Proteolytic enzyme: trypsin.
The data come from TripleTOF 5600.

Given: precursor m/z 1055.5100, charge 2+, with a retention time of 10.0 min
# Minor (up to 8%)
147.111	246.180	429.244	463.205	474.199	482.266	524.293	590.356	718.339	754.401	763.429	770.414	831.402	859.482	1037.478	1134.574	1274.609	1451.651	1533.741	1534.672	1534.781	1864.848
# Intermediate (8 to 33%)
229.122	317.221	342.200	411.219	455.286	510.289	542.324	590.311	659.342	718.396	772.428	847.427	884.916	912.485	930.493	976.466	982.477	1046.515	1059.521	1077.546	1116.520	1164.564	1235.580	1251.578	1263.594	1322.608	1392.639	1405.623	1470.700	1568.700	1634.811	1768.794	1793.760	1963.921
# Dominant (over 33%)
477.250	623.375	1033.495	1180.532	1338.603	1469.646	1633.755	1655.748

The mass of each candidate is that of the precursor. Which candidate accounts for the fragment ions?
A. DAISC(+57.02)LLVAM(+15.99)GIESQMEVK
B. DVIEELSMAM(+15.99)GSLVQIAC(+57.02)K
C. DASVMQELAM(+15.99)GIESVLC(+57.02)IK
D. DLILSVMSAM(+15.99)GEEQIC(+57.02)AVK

Choose D, DLILSVMSAM(+15.99)GEEQIC(+57.02)AVK. Matching the b and y ions to the spectrum gives 4 for A, 4 for B, 2 for C and 29 for D.

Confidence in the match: 99%
Labelled peaks: y_1 (147.11) | b_2 (229.12) | y_2 (246.18) | y_3 (317.22) | b_3 (342.20) | b_4 (455.29) | y_4 (477.25) | b_5 (542.32) | b_6-H2O (623.38) | y_6 (718.40) | b_7 (772.43) | y_7 (847.43) | y_16++ (884.92) | b_9-H2O (912.49) | b_9 (930.49) | y_8 (976.47) | y_9 (1033.50) | precursor-H2O++ (1046.52) | b_10-H2O (1059.52) | b_10 (1077.55) | b_11 (1134.57) | y_10 (1180.53) | y_11 (1251.58) | b_12 (1263.59) | y_12-CH4SO (1274.61) | y_12 (1338.60) | b_13 (1392.64) | y_13-H2O (1451.65) | y_13 (1469.65) | y_14 (1568.70) | b_15 (1633.76) | y_15 (1655.75) | y_16 (1768.79) | b_17 (1864.85) | b_18 (1963.92)